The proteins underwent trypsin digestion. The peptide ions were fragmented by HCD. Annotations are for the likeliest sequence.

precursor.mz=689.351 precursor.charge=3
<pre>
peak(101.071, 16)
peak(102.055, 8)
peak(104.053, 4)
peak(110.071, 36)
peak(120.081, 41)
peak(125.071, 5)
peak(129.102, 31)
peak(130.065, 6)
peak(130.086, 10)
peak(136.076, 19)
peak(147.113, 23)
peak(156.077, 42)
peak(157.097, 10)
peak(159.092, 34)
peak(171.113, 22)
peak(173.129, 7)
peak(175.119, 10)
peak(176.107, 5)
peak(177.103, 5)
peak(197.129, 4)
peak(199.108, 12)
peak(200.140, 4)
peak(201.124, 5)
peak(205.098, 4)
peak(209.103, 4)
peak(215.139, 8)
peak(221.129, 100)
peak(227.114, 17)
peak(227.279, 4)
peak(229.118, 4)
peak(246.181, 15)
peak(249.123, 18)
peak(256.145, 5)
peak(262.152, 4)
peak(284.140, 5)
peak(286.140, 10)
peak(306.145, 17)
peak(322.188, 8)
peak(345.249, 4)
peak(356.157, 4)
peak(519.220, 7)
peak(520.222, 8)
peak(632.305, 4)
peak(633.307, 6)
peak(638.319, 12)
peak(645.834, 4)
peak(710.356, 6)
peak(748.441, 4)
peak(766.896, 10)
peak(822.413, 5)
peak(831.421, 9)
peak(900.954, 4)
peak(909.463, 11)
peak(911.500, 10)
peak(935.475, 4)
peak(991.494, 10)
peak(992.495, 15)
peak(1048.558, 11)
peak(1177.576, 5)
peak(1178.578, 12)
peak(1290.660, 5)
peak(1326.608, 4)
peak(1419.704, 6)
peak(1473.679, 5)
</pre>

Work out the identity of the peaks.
[(147.113, "y(1)"), (246.181, "y(2)"), (345.249, "y(3)"), (173.129, "y(3)++"), (748.441, "y(6)"), (911.500, "y(7)"), (1048.558, "y(8)"), (1290.660, "y(10)"), (645.834, "y(10)++"), (1419.704, "y(11)"), (710.356, "y(11)++"), (766.896, "y(12)++"), (831.421, "y(13)++"), (909.463, "y(15)++"), (249.123, "b(2)"), (306.145, "b(3)"), (129.102, "y(1)-H2O"), (130.086, "y(1)-NH3"), (822.413, "y(13)-H2O++"), (900.954, "y(15)-NH3++"), (221.129, "a(2)"), (157.097, "internal GV"), (177.103, "internal FG-CO"), (201.124, "internal VE-CO"), (205.098, "internal FG"), (229.118, "internal VE"), (286.140, "internal GVE"), (101.071, "immonium Q"), (102.055, "immonium E"), (110.071, "immonium H"), (120.081, "immonium F"), (136.076, "immonium Y")]

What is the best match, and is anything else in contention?
1) TFGVEIENQHYQQFVVK: secure, 99%